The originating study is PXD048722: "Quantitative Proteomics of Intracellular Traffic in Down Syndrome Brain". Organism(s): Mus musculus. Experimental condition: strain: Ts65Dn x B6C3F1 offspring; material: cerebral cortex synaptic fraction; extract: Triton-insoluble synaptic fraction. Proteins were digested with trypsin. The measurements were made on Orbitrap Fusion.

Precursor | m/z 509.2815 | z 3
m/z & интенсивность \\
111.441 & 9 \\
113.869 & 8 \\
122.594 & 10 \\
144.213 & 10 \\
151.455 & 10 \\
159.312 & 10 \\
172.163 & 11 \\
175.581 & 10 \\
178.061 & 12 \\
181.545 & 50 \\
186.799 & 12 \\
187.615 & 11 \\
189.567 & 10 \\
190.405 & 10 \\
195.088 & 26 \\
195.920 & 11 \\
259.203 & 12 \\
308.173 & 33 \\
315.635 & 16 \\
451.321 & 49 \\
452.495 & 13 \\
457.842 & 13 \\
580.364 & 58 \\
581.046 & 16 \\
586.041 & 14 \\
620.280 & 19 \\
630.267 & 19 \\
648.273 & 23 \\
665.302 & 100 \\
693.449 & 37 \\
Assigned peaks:
y1 +K[+304.2071]	451.32
y2 +E	580.36
y3 +L	693.45
b2 +GH	195.09
b3 +L	308.17
b6 +ENN	665.30
b6-NH3	648.27
Proposed peptides:
- GHLENNPALEK[+304.2071], 0.99
PTMs: a TMTpro tag on K11
Calculated monoisotopic mass: 1524.8221 Da
Explained intensity: 51%
Backbone bonds with an ion: 6 of 10
Protein match: Large ribosomal subunit protein uL10 (Rplp0, P14869)
Protein's organism: Mus musculus
Order taken from the database: G1-H2, E4-N6, P7-A8